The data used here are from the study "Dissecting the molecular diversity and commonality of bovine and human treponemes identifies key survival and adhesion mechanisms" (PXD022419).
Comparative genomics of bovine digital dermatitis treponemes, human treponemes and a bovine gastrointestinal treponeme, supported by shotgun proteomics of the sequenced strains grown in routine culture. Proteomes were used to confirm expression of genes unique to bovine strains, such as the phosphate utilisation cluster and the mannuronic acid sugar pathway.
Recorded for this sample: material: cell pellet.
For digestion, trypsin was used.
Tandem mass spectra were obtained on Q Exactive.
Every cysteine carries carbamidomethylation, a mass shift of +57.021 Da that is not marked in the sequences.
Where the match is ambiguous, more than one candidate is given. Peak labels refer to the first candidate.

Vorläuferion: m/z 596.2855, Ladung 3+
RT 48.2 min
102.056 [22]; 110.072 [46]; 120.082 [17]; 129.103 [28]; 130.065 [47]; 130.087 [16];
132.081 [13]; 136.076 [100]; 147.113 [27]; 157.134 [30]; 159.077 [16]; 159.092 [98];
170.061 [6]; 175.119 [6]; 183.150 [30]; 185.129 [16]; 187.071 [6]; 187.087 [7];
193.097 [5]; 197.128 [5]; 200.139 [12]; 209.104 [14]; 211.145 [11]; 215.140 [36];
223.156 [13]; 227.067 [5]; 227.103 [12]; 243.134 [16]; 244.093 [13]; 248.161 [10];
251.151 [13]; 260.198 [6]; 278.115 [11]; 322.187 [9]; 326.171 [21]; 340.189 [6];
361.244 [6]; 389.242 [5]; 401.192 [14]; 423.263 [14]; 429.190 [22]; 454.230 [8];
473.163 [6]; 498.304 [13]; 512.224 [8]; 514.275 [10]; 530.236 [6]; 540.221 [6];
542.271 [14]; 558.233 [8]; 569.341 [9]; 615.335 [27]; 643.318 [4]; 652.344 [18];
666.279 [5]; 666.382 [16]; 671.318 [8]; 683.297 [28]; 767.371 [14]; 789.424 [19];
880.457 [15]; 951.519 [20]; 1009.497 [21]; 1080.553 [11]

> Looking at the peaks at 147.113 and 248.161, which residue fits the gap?
That is a gap of 101.048, so it matches threonine (T) (residue mass 101.048).

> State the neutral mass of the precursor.
1785.835 Da. Working: subtract the proton mass 1.00728 from the m/z, then multiply by 3.

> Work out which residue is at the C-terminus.
Residue: lysine (K).

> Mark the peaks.
y1 (147.113) | y2 (248.161) | y3 (361.244) | y4 (498.304) | y5 (569.341) | y7 (789.424) | b2 (211.145) | b3 (326.171) | b4 (454.230) | b6 (683.297) | y1-H2O (129.103) | y1-NH3 (130.087) | b6-NH3 (666.279) | a2 (183.150) | EG-CO internal (159.077) | EG internal (187.071) | IT-H2O internal (197.128) | AH internal (209.104) | IT internal (215.140) | HI-CO internal (223.156) | DQ internal (244.093) | HI internal (251.151) | AHI internal (322.187) | GYAH internal (429.190) | DQND internal (473.163) | immonium E (102.056) | immonium H (110.072) | immonium Y (136.076) | immonium W (159.092)

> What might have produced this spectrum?
PLDQNDWEGYAHITK
Match probability: 0.99

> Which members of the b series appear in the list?
b2, b3, b4 and b6.

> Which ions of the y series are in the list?
y1, y2, y3, y4, y5 and y7.

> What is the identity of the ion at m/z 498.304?
The ion y4 gives the peak at m/z 498.304; it corresponds to the last 4 residues (HITK), charge 1+.

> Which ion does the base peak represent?
The peak at m/z 136.076 is immonium Y: the immonium ion of tyrosine.